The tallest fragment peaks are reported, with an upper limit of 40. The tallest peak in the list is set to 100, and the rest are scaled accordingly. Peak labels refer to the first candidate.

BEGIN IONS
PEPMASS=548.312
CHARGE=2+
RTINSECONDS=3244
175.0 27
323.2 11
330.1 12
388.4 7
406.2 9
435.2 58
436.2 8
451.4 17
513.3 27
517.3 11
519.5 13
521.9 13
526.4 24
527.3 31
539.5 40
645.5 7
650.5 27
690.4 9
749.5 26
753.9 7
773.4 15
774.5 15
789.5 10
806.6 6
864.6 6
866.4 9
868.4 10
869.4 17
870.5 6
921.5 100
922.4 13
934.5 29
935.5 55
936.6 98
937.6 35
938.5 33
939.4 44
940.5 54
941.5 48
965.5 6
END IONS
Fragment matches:
175.0 → y1 +R
690.4 → y6
406.2 → b1 +[+304.2071]-T
519.5 → b2 +L
650.5 → b3 +M
749.5 → b4 +V
806.6 → b5 +G
921.5 → b6 +D
330.1 → y3-NH3
539.5 → p-H2O++
922.4 → b6 13C
Suggested sequence: [+304.2071]-TLMVGDR
Probability: 0.99
Modified residues: a TMTpro tag on the N-terminus | Share of listed intensity explained: 28% | Bonds covered: 6 of 6 | Measured neutral mass: 1094.609 Da | Stretches of unproven order: none

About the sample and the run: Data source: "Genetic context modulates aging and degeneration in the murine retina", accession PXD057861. Sampled organism(s): Mus musculus. Proteomics part of a multi-omics study of retinal aging across nine genetically diverse mouse strains (C57BL/6J, 129S1/SvImJ, NZO/HlLtJ, WSB/EiJ, CAST/EiJ, PWK/PhJ, NOD/ShiLtJ, A/J, BALB/cJ) at 4, 12 and 18+ months in both sexes. Retinal samples were randomized into TMTpro 16-plex multiplexes with a pooled carrier channel, so each run mixes strains and ages. Conditions of this sample: material: retina; mixed conditions: nine mouse strains at 4, 12 and 18 months, both sexes, plus pooled carrier channel. The digestion used trypsin. MS instrument: Orbitrap Eclipse | fragmentation: CID. Fragments were measured at unit resolution, so match them within 0.5 m/z.